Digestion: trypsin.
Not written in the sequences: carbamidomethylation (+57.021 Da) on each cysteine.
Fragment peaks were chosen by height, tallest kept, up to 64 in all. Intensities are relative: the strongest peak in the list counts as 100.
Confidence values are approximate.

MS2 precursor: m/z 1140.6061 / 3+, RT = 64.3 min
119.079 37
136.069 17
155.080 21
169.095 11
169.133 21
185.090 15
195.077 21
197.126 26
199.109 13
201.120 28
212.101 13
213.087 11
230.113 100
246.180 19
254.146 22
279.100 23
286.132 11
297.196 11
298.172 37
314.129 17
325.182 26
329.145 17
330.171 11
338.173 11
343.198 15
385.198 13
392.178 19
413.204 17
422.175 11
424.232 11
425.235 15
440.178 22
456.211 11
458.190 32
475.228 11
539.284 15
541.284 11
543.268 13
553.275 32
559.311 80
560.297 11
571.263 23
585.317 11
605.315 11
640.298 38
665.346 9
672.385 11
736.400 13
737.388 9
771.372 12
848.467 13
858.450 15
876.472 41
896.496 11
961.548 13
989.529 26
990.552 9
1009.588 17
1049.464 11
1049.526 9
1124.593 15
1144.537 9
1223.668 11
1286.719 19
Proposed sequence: TQLPSGSELSLYDIAPVTPGVAVDLSHIPTDVK [fairly high]
PTMs: none; Theoretical neutral mass: 3418.7872 Da; Precursor mass error: +2.7 ppm; Matched intensity: 41%; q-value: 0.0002; Order not shown by the fragments: T1-Q2, P4-A22, S26-H27, P29-D31, V32-K33
Fragment assignments: 246.180 is y2, 559.311 is y5, 672.385 is y6, 896.496 is y8, 1009.588 is y9, 1124.593 is y10, 1223.668 is y11, 230.113 is b2, 343.198 is b3, 541.284 is y5-H2O, 212.101 is b2-H2O, 213.087 is b2-NH3, 325.182 is b3-H2O, 254.146 is int PGV, 298.172 is int LPS, 329.145 is int PSGS, 330.171 is int SEL, 392.178 is int LYD, 413.204 is int PTDV, 458.190 is int PSGSE, 539.284 is int PGVAVD